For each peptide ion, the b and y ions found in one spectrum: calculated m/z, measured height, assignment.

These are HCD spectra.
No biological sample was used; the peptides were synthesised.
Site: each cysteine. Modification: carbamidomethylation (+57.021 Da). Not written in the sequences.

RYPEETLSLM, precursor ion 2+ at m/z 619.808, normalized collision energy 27
• 150.058 (49) "y1"
• 263.142 (49) "y2"
• 320.172 (6) "b2"
• 350.174 (12) "y3"
• 388.682 (14) "b6++"
• 445.224 (12) "b7++"
• 488.740 (35) "b8++"
• 545.282 (5) "b9++"
• 546.267 (6) "b4"
• 675.310 (23) "b5"
• 776.357 (35) "b6"
• 889.441 (52) "b7"
• 976.473 (100) "b8"
• 1089.557 (53) "b9"

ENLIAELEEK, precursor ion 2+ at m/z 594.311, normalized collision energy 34
• 147.113 (6) "y1"
• 244.093 (47) "b2"
• 276.155 (17) "y2"
• 357.177 (18) "b3"
• 405.198 (10) "y3"
• 518.282 (22) "y4"
• 647.325 (18) "y5"
• 718.362 (100) "y6"
• 831.446 (45) "y7"
• 944.530 (17) "y8"
• 1058.573 (2) "y9"

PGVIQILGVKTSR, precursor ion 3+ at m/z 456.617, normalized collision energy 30
• 155.081 (42) "b2"
• 175.119 (20) "y1"
• 246.150 (5) "y4++"
• 254.150 (24) "b3"
• 262.151 (5) "y2"
• 295.685 (3) "y5++"
• 324.195 (13) "y6++"
• 363.199 (22) "y3"
• 367.234 (12) "b4"
• 380.737 (19) "y7++"
• 437.279 (13) "y8++"
• 491.294 (34) "y4"
• 495.293 (38) "b5"
• 501.309 (23) "y9++"
• 557.851 (46) "y10++"
• 590.362 (11) "y5"
• 607.385 (17) "y11++"
• 608.377 (30) "b6"
• 635.896 (63) "y12++"
• 647.383 (100) "y6"
• 760.468 (63) "y7"
• 778.482 (6) "b8"
• 873.552 (28) "y8"
• 1001.610 (17) "y9"
• 1114.694 (4) "y10"

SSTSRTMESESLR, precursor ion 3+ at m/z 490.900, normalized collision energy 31
• 175.071 (14) "b2"
• 175.119 (6) "y1"
• 288.203 (3) "y2"
• 296.158 (2) "y5++"
• 375.235 (15) "y3"
• 504.278 (8) "y4"
• 519.252 (2) "b5"
• 554.774 (4) "y9++"
• 591.310 (23) "y5"
• 598.290 (31) "y10++"
• 620.300 (3) "b6"
• 648.814 (100) "y11++"
• 692.330 (26) "y12++"
• 720.352 (11) "y6"
• 751.340 (3) "b7"
• 851.393 (2) "y7"
• 880.383 (2) "b8"
• 952.440 (2) "y8"

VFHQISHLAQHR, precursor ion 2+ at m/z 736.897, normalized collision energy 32
• 175.119 (33) "y1"
• 247.144 (3) "b2"
• 312.178 (17) "y2"
• 384.203 (65) "b3"
• 425.222 (2) "b7++"
• 440.236 (13) "y3"
• 511.274 (31) "y4"
• 512.262 (47) "b4"
• 545.299 (14) "y9++"
• 613.829 (82) "y10++"
• 624.358 (20) "y5"
• 625.346 (25) "b5"
• 687.363 (21) "y11++"
• 712.378 (5) "b6"
• 761.417 (32) "y6"
• 848.449 (100) "y7"
• 849.437 (43) "b7"
• 961.533 (83) "y8"
• 962.521 (41) "b8"
• 1033.558 (6) "b9"
• 1089.591 (65) "y9"
• 1161.616 (4) "b10"
• 1226.650 (11) "y10"
• 1298.675 (3) "b11"

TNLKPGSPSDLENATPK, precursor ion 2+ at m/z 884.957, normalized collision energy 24
• 216.098 (21) "b2"
• 244.166 (13) "y2"
• 329.182 (26) "b3"
• 345.213 (2) "y3"
• 457.277 (9) "b4"
• 530.293 (2) "y5"
• 554.330 (2) "b5"
• 656.823 (2) "y13++"
• 698.383 (4) "b7"
• 712.854 (1) "b14++"
• 720.870 (15) "y14++"
• 763.378 (3) "b15++"
• 772.420 (4) "y7"
• 777.412 (7) "y15++"
• 997.495 (4) "b10"
• 1071.532 (10) "y10"
• 1158.564 (1) "y11"
• 1215.585 (4) "y12"
• 1239.622 (2) "b12"
• 1312.638 (100) "y13"
• 1424.702 (2) "b14"
• 1440.733 (2) "y14"
• 1525.749 (12) "b15"

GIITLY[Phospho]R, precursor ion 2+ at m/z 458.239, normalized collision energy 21
• 171.113 (23) "b2"
• 175.119 (1) "y1"
• 284.197 (16) "b3"
• 316.644 (2) "y4++"
• 373.186 (53) "y5++"
• 385.245 (9) "b4"
• 418.149 (14) "y2"
• 531.233 (30) "y3"
• 632.280 (100) "y4"
• 745.364 (51) "y5"

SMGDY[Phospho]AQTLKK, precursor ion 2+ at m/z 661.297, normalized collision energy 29
• 147.113 (7) "y1"
• 219.080 (18) "b2"
• 275.208 (8) "y2"
• 276.101 (5) "b3"
• 388.292 (5) "y3"
• 391.128 (5) "b4"
• 466.236 (8) "y7++"
• 489.340 (11) "y4"
• 523.750 (7) "y8++"
• 552.260 (100) "y9++"
• 617.398 (6) "y5"
• 617.781 (25) "y10++"
• 634.158 (2) "b5"
• 688.435 (12) "y6"
• 705.195 (1) "b6"
• 833.254 (2) "b7"
• 931.465 (14) "y7"
• 1046.492 (10) "y8"
• 1103.513 (77) "y9"

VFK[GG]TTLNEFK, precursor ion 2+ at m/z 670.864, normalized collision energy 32
• 147.113 (20) "y1"
• 247.144 (12) "b2"
• 294.181 (27) "y2"
• 423.224 (12) "y3"
• 489.282 (32) "b3"
• 537.267 (15) "y4"
• 547.796 (23) "y8++"
• 621.330 (26) "y9++"
• 650.351 (16) "y5"
• 751.398 (33) "y6"
• 804.461 (5) "b6"
• 852.446 (100) "y7"
• 1094.584 (50) "y8"
• 1241.652 (6) "y9"

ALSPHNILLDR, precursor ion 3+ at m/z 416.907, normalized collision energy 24
• 175.119 (5) "y1"
• 185.128 (16) "b2"
• 272.160 (2) "b3"
• 290.146 (2) "y2"
• 403.230 (13) "y3"
• 440.754 (100) "y7++"
• 489.280 (28) "y8++"
• 516.314 (12) "y4"
• 532.796 (66) "y9++"
• 589.338 (8) "y10++"
• 629.398 (4) "y5"
• 733.399 (1) "b7"
• 743.441 (9) "y6"
• 880.500 (3) "y7"

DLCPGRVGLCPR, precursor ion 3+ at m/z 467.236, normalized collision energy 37
• 175.119 (6) "y1"
• 229.118 (7) "b2"
• 272.172 (7) "y2"
• 389.149 (2) "b3"
• 429.242 (2) "y7++"
• 432.202 (5) "y3"
• 457.753 (10) "y8++"
• 506.279 (100) "y9++"
• 545.286 (3) "y4"
• 586.295 (48) "y10++"
• 602.308 (15) "y5"
• 701.376 (16) "y6"